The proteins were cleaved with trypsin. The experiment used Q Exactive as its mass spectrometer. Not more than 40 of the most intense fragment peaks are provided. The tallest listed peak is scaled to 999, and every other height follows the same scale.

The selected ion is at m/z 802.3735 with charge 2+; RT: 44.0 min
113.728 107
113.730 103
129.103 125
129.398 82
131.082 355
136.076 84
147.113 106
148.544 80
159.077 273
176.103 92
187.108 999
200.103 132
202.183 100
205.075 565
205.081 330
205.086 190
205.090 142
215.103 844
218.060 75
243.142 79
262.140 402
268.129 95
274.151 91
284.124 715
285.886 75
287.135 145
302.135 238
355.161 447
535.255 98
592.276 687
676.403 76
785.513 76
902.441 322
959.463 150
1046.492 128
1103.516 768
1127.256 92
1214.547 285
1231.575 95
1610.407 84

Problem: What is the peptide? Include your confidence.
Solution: DVSAQGSGPNVGC[+57.0215]IDK
Posterior probability: 0.99

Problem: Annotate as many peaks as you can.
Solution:
- y1-H2O, 129.103
- int(SA-CO), 131.082
- y1, 147.113
- int(SA), 159.077
- a2, 187.108
- int(AQ), 200.103
- b2, 215.103
- int(GC[+57.0215]), 218.060
- y2, 262.140
- b3-H2O, 284.124
- int(SAQ), 287.135
- b3, 302.135
- b4-H2O, 355.161
- y4, 535.255
- y5, 592.276
- y8, 902.441
- y9, 959.463
- y10, 1046.492
- y11, 1103.516
- y12-NH3, 1214.547
- y12, 1231.575

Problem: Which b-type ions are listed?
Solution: b2 and b3.

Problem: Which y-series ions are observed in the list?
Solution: y1, y2, y4, y5, y8, y9, y10, y11 and y12.